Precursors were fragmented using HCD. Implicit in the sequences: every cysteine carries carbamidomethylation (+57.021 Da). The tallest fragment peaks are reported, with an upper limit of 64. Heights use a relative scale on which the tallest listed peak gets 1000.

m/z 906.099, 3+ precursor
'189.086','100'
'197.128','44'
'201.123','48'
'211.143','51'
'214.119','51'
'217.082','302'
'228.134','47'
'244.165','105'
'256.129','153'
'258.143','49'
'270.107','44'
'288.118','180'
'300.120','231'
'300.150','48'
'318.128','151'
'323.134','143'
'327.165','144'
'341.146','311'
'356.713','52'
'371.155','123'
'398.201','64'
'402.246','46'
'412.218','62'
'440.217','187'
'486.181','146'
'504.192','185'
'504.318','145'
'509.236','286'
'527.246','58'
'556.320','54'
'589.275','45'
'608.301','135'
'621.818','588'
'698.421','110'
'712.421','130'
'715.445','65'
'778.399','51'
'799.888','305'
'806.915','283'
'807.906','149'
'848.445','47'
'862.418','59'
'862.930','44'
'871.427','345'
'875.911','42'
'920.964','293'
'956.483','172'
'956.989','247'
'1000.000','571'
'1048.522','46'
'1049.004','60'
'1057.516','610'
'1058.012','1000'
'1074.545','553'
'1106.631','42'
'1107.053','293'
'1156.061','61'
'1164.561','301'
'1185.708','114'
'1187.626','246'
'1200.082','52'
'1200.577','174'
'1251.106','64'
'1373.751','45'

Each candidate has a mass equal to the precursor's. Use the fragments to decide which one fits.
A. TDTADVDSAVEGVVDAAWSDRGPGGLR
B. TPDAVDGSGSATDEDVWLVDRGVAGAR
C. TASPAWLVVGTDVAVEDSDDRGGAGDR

Result: A, TDTADVDSAVEGVVDAAWSDRGPGGLR. Ion types: b and y; matched: 18 for A, 0 for B and 0 for C.

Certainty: 0.99
Fragment assignments:
| m/z | ion |
|---|---|
| 189.086 | a2 |
| 217.082 | b2 |
| 228.134 | int GGL |
| 258.143 | int SAV |
| 270.107 | int DTA-18 |
| 288.118 | int DTA |
| 300.120 | b3-18 |
| 318.128 | b3 |
| 356.713 | y7^2 |
| 371.155 | b4-18 |
| 402.246 | y4 |
| 486.181 | b5-18 |
| 504.192 | b5 |
| 556.320 | y6 |
| 621.818 | y12^2 |
| 712.421 | y7 |
| 778.399 | y15^2 |
| 806.915 | y16^2 |
| 862.418 | y17-18^2 |
| 862.930 | y17-17^2 |
| 871.427 | y17^2 |
| 920.964 | y18^2 |
| 956.483 | y19^2 |
| 956.989 | y19^2 M+1 |
| 1000.000 | y20^2 |
| 1049.004 | y21-17^2 |
| 1057.516 | y21^2 |
| 1058.012 | y21^2 M+1 |
| 1107.053 | y22^2 |
| 1156.061 | y23-17^2 |
| 1164.561 | y23^2 |
| 1200.082 | y24^2 |